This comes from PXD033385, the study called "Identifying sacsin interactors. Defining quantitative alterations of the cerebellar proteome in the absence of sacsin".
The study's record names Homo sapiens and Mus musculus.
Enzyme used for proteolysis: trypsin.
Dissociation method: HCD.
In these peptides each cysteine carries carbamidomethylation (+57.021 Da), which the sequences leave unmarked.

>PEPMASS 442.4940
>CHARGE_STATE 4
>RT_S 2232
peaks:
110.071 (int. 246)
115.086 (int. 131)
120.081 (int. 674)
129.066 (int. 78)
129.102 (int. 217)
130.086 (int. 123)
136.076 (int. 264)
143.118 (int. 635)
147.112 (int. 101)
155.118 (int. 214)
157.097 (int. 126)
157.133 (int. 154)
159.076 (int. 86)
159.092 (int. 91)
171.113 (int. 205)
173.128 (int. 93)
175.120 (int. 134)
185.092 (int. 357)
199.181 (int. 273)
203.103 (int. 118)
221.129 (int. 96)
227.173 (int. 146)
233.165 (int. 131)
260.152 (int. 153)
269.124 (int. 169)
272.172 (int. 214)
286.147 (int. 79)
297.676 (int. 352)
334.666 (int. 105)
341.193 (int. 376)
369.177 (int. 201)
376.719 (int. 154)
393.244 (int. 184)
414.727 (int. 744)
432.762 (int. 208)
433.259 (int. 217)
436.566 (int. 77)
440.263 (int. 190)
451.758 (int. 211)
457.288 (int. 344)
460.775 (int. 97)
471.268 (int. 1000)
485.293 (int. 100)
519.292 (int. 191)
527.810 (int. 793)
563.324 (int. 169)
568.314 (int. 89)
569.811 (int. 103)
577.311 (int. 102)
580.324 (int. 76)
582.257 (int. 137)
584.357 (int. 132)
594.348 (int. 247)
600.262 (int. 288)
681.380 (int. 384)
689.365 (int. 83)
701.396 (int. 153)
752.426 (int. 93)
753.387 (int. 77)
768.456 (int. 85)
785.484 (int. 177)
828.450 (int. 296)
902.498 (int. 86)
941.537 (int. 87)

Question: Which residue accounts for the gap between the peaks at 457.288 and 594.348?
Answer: The step is 137.060; histidine (H) has residue mass 137.059 and matches it.

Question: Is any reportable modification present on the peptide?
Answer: No, none to report.

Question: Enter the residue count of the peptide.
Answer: 16 amino acid residues.

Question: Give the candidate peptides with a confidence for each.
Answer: TTEPNGLILFSHGKPR
Certainty: confident, 99%

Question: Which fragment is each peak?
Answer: y8++ at 471.268, y9++ at 527.810, y7++ at 414.727, immonium F at 120.081, internal-GL-CO at 143.118, y6 at 681.380, y6++ at 341.193, b2-H2O at 185.092, y5++ at 297.676, y4 at 457.288, y7 at 828.450, b6 at 600.262, internal-LI-CO at 199.181, y5 at 594.348, immonium H at 110.071, y2 at 272.172, internal-GL at 171.113, y9-NH3++ at 519.292, y4-NH3 at 440.263, internal-PNG at 269.124, internal-LI at 227.173, b6-H2O at 582.257, y1 at 175.120, y10++ at 584.357, b2 at 203.103, y8 at 941.537

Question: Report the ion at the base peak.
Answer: mz=471.268; ion=y8++; description=the last 8 residues (LFSHGKPR), charge 2+

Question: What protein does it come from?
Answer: Neurexin-1 (NRXN1, Q9ULB1, Homo sapiens), residues 510 to 525; number of other genes with the same peptide: 1.

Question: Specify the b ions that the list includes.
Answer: b2 and b6.